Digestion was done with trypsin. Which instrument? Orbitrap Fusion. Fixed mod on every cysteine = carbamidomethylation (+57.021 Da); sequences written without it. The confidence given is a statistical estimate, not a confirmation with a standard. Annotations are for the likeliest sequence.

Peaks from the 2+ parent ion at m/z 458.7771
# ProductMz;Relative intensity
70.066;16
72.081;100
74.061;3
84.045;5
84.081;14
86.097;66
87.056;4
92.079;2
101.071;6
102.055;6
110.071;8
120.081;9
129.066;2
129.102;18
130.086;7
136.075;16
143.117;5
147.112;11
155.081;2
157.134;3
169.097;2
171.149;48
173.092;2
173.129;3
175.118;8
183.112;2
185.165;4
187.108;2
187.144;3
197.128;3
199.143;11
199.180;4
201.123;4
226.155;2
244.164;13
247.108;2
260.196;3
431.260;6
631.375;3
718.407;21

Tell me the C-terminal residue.
Lysine, symbol K.

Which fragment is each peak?
147.112: y1+ +K | 260.196: y2+ +L | 431.260: y4+ +GN | 631.375: y6+ +SI | 718.407: y7+ +S | 199.143: b2+ +VV | 129.102: y1-H2O+ | 130.086: y1-NH3+ | 171.149: a2+ | 169.097: int VS-H2O | 173.129: int SI-CO | 183.112: int SI-H2O | 187.108: int VS | 201.123: int SI | 72.081: imm V | 84.081: imm K-NH3 | 86.097: imm L/I | 87.056: imm N

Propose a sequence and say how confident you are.
VVSSIGNLK
Certainty: high, 99%
Competing matches: none in contention

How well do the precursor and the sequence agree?
Computed m/z 458.7767, giving +0.8 ppm error.

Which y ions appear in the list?
y1, y2, y4, y6 and y7.

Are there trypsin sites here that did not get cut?
Missed cleavages: none.

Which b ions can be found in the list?
b2.